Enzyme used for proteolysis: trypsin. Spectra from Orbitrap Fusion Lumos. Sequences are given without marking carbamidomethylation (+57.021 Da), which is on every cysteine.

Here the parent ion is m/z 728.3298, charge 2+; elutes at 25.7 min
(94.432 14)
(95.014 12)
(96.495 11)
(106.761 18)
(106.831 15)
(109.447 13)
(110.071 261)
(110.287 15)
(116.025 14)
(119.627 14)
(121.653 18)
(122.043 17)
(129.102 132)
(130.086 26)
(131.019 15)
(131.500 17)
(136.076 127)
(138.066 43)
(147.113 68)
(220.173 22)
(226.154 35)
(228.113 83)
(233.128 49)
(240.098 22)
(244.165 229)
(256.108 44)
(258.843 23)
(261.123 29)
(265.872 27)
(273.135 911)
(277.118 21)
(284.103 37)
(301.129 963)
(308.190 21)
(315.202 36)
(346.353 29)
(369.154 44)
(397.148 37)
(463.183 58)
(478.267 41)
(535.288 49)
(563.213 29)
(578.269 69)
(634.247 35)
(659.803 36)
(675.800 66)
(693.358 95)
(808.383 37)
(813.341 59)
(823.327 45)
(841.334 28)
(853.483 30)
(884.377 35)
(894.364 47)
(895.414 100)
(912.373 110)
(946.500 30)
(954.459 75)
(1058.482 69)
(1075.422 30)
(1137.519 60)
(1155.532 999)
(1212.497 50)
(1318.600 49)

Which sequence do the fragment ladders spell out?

The 2+ precursor ion, m/z 728.3298, has neutral mass 1454.645 Da.

Series: y; read from: C-terminus; start: water plus a proton (19.018):
y1 147.113: +128.095 = K
y2 244.165: +97.052 = P
y3 315.202: +71.037 = A
y4 478.267: +163.065 = Y
y5 535.288: +57.021 = G
y7 693.358: +158.070 = maybe A + S, or G + T; order not shown
y8 808.383: +115.025 = D
y9 895.414: +87.031 = S
y10 1058.482: +163.068 = Y
y11 1155.532: +97.050 = P
y12 1318.600: +163.068 = Y
MH+ exceeds the last y ion by 137.05, corresponding to H

Reading the b ions from the N-terminus, with a proton (1.007) as the start:
b2 301.129: +300.122 = maybe H + Y, or N + W; order not shown
b ion 1212.497: +911.368 = residues not identified by this step
Spacing between the final b ion and MH+ minus water: 225.14 = maybe K + P; order not shown

So far the sequence reads HYPYSD[gap 158.070]GYAPK, with masses in place of the unread parts.

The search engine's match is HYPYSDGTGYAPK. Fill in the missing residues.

GT weighs 158.069, for the gap of 158.070.
Total: 1454.647 Da calculated, 1454.645 Da from the precursor.

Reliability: 0.99
Marked peaks: 147.113 = y1+; 244.165 = y2+; 315.202 = y3+; 478.267 = y4+; 535.288 = y5+; 693.358 = y7+; 808.383 = y8+; 895.414 = y9+; 1058.482 = y10+; 1155.532 = y11+; 578.269 = y11++; 1318.600 = y12+; 659.803 = y12++; 301.129 = b2+; 1212.497 = b11+; 129.102 = y1-H2O+; 130.086 = y1-NH3+; 226.154 = y2-H2O+; 1137.519 = y11-H2O+; 273.135 = a2+; 233.128 = internal YP-CO; 261.123 = internal YP; 463.183 = internal PYSD; 110.071 = Imm-H; 136.076 = Imm-Y